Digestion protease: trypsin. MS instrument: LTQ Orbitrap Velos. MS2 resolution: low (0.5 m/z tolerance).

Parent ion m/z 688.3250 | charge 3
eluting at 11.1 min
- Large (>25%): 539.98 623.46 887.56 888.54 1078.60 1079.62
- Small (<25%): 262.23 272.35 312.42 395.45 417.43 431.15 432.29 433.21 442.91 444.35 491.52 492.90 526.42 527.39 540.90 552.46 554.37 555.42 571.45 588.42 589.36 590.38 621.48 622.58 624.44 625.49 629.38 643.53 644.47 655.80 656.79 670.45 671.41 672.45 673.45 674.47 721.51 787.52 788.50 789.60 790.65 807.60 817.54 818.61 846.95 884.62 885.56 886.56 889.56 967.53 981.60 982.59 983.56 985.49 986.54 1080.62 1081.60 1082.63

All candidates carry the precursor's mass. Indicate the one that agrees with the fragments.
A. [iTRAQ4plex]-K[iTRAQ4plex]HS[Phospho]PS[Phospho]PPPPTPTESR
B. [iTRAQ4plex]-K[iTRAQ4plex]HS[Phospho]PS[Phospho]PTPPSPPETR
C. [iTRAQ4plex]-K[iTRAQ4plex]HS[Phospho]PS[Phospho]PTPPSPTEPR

A, [iTRAQ4plex]-K[iTRAQ4plex]HS[Phospho]PS[Phospho]PPPPTPTESR.

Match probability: 0.99
Ions assigned: b5-H3PO4 887.56, y11^2 or b3-H3PO4 623.46, y10 1078.60, y10^2 539.98, b5-H3PO4 13C 888.54, y10 13C 1079.62, y8 884.62, b5-H3PO4^2 444.35, y2 262.23, precursor-H3PO4^3 655.80, y9 981.60, b2 554.37, y5 589.36, b5 985.49, y7 787.52, y9 13C 982.59, y8^2 442.91, y9^2 491.52, b1 417.43, b5-H2O 967.53, b3-H3PO4^2 312.42, b5 13C 986.54, b6-H3PO4^2 492.90, y5-H2O 571.45, b3 721.51, b2 13C 555.42, a2 526.42, b7-H3PO4 1081.60